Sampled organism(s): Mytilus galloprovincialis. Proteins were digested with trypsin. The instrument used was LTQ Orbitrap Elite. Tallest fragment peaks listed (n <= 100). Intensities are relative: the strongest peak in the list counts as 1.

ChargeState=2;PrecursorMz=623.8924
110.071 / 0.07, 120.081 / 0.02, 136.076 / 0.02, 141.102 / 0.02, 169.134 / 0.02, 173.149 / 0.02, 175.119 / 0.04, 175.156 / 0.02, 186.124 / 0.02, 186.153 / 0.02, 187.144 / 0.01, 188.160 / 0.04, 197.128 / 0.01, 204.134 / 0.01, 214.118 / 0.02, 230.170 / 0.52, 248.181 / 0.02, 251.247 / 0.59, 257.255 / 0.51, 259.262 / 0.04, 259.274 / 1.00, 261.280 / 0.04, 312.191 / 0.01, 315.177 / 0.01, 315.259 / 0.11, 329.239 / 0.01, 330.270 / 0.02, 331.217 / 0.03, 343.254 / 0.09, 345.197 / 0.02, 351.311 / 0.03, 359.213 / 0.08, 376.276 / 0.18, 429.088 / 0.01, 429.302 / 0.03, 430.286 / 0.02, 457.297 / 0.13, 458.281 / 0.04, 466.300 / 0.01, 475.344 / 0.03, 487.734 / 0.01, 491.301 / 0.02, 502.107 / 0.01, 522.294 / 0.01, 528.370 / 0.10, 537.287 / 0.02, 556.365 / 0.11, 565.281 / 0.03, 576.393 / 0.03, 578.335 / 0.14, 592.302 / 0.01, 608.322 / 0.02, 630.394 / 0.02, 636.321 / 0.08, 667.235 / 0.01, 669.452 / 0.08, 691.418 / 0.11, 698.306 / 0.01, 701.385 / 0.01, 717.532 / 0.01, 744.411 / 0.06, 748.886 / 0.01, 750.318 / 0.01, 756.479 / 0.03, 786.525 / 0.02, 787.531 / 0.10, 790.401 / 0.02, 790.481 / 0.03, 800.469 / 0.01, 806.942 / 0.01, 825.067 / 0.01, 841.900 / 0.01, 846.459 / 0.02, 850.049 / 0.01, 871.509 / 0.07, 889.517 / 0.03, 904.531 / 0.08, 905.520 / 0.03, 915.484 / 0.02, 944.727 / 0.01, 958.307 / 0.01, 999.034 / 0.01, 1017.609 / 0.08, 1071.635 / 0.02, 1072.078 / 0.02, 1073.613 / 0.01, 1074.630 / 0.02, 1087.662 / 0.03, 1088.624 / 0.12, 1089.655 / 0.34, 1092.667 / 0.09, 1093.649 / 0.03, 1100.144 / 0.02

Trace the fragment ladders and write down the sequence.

The precursor at m/z 623.8924 with charge 2+ has a neutral mass of 1245.770 Da.

y series, C-terminal residue first, counted from water plus a proton (19.018):
y1 376.276: +357.258 = K(+229.16)
y2 491.301: +115.025 = D
y3 578.335: +87.034 = S
y4 691.418: +113.083 = L/I
y5 790.481: +99.063 = V
y6 904.531: +114.050 = N
Gap from the last y ion to MH+: 342.25 = L/I with the terminal +229.16

From a start of one proton (1.007), the b ions read from the N-terminal end:
b1 343.254: +342.247 = L/I with the terminal +229.16
b2 457.297: +114.043 = N
b3 556.365: +99.068 = V
b4 669.452: +113.087 = L/I
b5 756.479: +87.027 = S
b6 871.509: +115.030 = D
From the last b ion up to MH+ less water: 357.26 = K(+229.16)

It matches [TMT6plex]-INVISDK[TMT6plex], which is 1245.770 Da by calculation. Telling L from I takes more than these masses.

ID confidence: very strong
Labelled peaks: 376.28 y1 | 491.30 y2 | 578.34 y3 | 691.42 y4 | 790.48 y5 | 904.53 y6 | 343.25 b1 | 457.30 b2 | 556.37 b3 | 669.45 b4 | 756.48 b5 | 871.51 b6 | 315.26 a1 | 429.30 a2 | 528.37 a3 | 230.17 tag ion